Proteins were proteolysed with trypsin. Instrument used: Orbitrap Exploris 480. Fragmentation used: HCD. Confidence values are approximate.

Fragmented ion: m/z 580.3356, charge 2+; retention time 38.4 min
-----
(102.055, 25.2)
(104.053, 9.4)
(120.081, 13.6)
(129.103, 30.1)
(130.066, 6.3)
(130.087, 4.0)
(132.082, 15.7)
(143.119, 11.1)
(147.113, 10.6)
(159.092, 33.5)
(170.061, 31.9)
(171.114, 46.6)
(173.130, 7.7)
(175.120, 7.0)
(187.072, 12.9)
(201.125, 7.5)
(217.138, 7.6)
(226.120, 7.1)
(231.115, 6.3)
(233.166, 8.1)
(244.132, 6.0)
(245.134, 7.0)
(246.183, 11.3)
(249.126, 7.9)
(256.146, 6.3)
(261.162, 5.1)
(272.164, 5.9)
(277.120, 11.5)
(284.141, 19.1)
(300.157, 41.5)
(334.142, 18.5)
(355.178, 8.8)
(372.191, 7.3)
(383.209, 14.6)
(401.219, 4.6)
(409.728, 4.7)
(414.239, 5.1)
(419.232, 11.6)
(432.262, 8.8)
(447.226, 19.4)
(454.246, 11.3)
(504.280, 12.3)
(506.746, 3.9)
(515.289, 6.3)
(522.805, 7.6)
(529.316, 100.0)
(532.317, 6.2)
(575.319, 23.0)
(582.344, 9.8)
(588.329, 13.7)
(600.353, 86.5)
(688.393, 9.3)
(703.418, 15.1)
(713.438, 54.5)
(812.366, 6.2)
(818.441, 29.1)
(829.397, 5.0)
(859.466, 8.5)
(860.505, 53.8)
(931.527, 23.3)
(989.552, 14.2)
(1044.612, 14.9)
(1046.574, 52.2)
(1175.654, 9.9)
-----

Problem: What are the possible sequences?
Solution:
- LGEFIAPWVK	0.99

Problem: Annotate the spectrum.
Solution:
102.055 → imm(E)
120.081 → imm(F)
129.103 → y1-H2O
130.087 → y1-NH3
143.119 → a2
147.113 → y1
159.092 → imm(W)
171.114 → b2
187.072 → int. GE
233.166 → int. FI-CO
246.183 → y2
249.126 → int. EF-CO
256.146 → int. PW-CO
261.162 → int. FI
272.164 → a3
277.120 → int. EF
284.141 → int. PW
300.157 → b3
334.142 → int. GEF
355.178 → int. APW
383.209 → int. PWV
419.232 → a4
432.262 → y3
447.226 → b4
454.246 → int. APWV
529.316 → y4
600.353 → y5
713.438 → y6
860.505 → y7
989.552 → y8
1046.574 → y9
Further peaks fit a co-eluting peptide: WADKVGGDISIMLLDKASLER (4+, m/z 580.06): y1 175.120, y4 504.280, y5 575.319, y6 703.418, y7 818.441, y8 931.527, y9 1044.612, y10 1175.654